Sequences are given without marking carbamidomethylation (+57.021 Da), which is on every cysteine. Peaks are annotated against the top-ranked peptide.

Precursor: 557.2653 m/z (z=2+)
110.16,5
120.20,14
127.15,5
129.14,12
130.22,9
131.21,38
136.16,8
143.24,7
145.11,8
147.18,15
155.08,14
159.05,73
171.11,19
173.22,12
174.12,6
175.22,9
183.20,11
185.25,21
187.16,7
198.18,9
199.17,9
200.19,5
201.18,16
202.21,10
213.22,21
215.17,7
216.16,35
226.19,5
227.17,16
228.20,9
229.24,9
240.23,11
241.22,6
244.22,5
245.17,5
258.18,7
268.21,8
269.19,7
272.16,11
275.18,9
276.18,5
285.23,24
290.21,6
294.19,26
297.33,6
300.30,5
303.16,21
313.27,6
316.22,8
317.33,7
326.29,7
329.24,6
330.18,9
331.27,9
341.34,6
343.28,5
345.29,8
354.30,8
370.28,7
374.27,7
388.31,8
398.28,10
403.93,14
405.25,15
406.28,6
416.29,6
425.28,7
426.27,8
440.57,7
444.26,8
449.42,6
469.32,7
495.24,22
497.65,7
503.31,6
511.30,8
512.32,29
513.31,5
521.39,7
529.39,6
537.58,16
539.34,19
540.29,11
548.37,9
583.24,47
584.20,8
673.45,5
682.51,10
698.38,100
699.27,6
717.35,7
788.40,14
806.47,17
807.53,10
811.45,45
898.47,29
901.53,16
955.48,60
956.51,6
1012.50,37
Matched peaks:
147.18,y1 +K
294.19,y2 +F
512.32,y3 +W[Dioxidation]
583.24,y4 +A
698.38,y5 +D
811.45,y6 +L
898.47,y7 +S
955.48,y8 +G
1012.50,y9 +G
159.05,b2 +TG
216.16,b3 +G
303.16,b4 +S
416.29,b5 +L
129.14,y1-H2O
495.24,y3-NH3
198.18,b3-H2O
285.23,b4-H2O
398.28,b5-H2O
131.21,a2
275.18,a4
503.31,a6
548.37,parent-H2O 2+
120.20,imm F
699.27,y5 isotope
956.51,y8 isotope
Possible identities:
  TGGSLDAW[Dioxidation]FK (high)
Modifications: dioxidation on W8; Chemical formula: C50H72N12O17; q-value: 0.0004; Precursor neutral mass: 1112.516 Da; Order taken from the database: none

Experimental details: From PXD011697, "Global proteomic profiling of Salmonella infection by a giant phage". Source species: Salmonella phage SPN3US. Sample details: material: cells; medium: M9CA medium with glucose. Proteolysis: trypsin. Acquisition was done on Orbitrap Fusion Lumos. The fragment scans are low resolution (about ±0.5 m/z).